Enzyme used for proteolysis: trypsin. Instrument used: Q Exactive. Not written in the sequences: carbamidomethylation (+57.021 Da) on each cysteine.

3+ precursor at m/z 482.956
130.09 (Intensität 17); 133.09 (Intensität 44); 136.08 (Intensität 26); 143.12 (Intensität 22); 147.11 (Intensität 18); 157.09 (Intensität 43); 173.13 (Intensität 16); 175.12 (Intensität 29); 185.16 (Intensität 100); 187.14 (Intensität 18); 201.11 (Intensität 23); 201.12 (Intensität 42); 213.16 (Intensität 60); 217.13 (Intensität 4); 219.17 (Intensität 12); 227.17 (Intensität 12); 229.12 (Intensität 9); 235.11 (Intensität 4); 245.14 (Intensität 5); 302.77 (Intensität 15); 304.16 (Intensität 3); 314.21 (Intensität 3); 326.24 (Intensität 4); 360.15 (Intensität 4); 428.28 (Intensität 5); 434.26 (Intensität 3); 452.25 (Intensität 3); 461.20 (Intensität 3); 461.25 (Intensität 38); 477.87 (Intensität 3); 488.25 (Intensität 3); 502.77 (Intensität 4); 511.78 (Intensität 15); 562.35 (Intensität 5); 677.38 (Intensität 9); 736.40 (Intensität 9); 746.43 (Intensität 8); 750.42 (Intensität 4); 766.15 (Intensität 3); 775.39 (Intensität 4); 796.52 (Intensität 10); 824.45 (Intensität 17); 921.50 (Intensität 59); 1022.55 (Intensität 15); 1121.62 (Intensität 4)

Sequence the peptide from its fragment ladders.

Converting the precursor at m/z 482.956 (3+) to neutral mass gives 1445.846 Da.

Here is the y series, read from the C-terminus and starting from water plus a proton (19.018):
y1 147.11: +128.09 = K
y 434.26: +287.15 = possibly M + R
y 562.35: +128.09 = K
y 677.38: +115.03 = D
y 824.45: +147.07 = F
y 921.50: +97.05 = P
y 1022.55: +101.05 = T
y 1121.62: +99.07 = V
The last y ion falls 325.23 short of MH+, which corresponds to a gap that this step does not resolve

Stepping through the b ions from the N-terminus, beginning from a proton (1.007):
b2 213.16: +212.15 = possibly L/I + V
b3 326.24: +113.08 = L/I

What the steps support is <gap 212.15>LVTPFDK<gap 287.15>K; they leave the rest open. L stands for leucine or isoleucine, which have the same mass.

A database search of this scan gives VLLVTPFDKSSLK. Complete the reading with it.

- VL: calculated 212.152, observed 212.15
- SSL: calculated 287.148, observed 287.15
Whole peptide: calculated 1445.849 Da, measured 1445.846.

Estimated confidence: very strong
Assignments: 130.09 [y1-NH3], 147.11 [y1], 173.13 [int. VT-CO], 185.16 [a2], 201.12 [int. VT], 213.16 [b2], 227.17 [int. LL], 314.21 [int. LVT], 326.24 [b3], 360.15 [int. PFD], 434.26 [y4], 452.25 [y8-H2O++], 461.20 [int. TPFD], 461.25 [y8++], 488.25 [int. PFDK], 502.77 [y9-H2O++], 511.78 [y9++], 562.35 [y5], 677.38 [y6], 824.45 [y7], 921.50 [y8], 1022.55 [y9], 1121.62 [y10]